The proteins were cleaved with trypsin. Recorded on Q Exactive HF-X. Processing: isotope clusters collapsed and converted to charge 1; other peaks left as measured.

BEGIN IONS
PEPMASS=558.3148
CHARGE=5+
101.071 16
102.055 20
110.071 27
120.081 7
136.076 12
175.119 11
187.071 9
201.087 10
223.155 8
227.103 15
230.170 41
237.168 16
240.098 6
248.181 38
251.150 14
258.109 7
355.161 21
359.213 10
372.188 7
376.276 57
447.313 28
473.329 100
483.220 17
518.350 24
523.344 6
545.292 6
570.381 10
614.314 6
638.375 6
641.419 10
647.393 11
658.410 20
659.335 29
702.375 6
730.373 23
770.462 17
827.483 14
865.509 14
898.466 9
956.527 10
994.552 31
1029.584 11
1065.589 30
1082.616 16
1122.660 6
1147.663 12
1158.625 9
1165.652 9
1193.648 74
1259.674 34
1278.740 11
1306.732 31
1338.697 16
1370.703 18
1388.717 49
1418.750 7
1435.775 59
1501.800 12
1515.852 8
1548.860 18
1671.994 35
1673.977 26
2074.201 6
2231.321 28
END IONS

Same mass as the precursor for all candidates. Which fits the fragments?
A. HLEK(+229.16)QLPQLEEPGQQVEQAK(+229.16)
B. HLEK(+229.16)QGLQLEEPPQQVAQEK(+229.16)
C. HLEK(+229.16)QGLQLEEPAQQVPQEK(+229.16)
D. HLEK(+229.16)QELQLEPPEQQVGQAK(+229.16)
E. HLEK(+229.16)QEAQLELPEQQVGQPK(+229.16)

E, peptide HLEK(+229.16)QEAQLELPEQQVGQPK(+229.16). How many b and y ions does each candidate match? 4 for A, 3 for B, 3 for C, 5 for D and 12 for E.

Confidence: high
Fragment matches: 101.071 [immonium Q], 102.055 [immonium E], 110.071 [immonium H], 223.155 [a2], 230.170 [tag ion], 237.168 [y2++], 251.150 [b2], 355.161 [internal PEQ], 376.276 [y1], 473.329 [y2], 483.220 [internal PEQQ], 658.410 [y4], 865.509 [b5], 994.552 [b6], 1065.589 [b7], 1165.652 [a8], 1193.648 [b8], 1278.740 [a9], 1306.732 [b9], 1418.750 [b10-NH3], 1435.775 [b10], 1548.860 [b11]